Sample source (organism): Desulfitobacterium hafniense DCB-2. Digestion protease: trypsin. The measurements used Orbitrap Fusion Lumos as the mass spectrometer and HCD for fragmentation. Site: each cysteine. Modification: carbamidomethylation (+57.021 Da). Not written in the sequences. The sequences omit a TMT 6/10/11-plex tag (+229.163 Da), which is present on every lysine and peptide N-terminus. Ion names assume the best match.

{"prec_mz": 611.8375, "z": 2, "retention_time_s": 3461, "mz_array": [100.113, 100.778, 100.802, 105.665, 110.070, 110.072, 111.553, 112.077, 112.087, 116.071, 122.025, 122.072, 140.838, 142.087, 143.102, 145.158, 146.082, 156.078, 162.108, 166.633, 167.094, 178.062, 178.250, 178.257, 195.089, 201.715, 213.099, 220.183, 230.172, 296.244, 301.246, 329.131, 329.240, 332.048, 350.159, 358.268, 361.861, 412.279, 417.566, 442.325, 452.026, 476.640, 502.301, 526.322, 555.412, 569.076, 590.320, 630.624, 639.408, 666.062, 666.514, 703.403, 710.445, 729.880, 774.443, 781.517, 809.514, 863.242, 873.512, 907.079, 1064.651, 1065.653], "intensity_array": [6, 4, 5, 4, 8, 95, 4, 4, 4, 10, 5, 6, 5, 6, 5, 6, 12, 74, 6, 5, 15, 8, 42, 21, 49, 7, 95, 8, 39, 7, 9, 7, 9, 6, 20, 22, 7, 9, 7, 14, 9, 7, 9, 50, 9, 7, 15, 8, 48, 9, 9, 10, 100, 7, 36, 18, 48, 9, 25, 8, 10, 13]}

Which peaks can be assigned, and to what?
156.08 y(1)
213.10 y(2)
350.16 y(3)
590.32 b(3)
703.40 b(4)
774.44 b(5)
873.51 b(6)
195.09 y(2)-18
412.28 b(2)-64
526.32 b(3)-64
639.41 b(4)-64
710.45 b(5)-64
809.51 b(6)-64
110.07 imm. H
230.17 tag ion

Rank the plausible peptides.
M(+15.99)VNIAVHGH - 0.99